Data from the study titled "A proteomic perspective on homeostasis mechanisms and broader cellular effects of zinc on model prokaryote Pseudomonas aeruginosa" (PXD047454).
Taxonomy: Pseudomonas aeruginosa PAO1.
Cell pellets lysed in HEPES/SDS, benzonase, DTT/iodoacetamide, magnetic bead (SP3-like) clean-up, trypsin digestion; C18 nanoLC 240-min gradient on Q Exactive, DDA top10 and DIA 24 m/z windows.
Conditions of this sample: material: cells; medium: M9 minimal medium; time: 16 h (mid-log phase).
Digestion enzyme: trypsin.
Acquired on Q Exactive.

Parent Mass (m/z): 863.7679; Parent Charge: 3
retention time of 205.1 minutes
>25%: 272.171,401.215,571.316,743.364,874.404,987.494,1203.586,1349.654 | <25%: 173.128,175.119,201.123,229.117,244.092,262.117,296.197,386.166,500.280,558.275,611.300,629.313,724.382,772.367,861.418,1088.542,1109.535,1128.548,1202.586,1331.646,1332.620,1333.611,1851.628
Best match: VTIEDAIAADQIFNTLMGDAVEPR [high]
Molecular formula: C112H181N29O39S; Cleavages seen: 14 of 23; Species: Pseudomonas aeruginosa
Ion assignments: 173.13 -> a2; 175.12 -> y1; 201.12 -> b2; 229.12 -> internal VE; 244.09 -> internal DQ; 262.12 -> internal FN; 272.17 -> y2; 296.20 -> b3-H2O; 386.17 -> internal AADQ; 401.22 -> y3; 500.28 -> y4; 558.28 -> b5; 571.32 -> y5; 611.30 -> b6-H2O; 629.31 -> b6; 724.38 -> b7-H2O; 743.36 -> y7; 874.40 -> y8; 987.49 -> y9; 1088.54 -> y10; 1109.54 -> b11-H2O; 1202.59 -> y11; 1331.65 -> y12-H2O; 1332.62 -> y12-NH3; 1333.61 -> y12-NH3 isotope; 1349.65 -> y12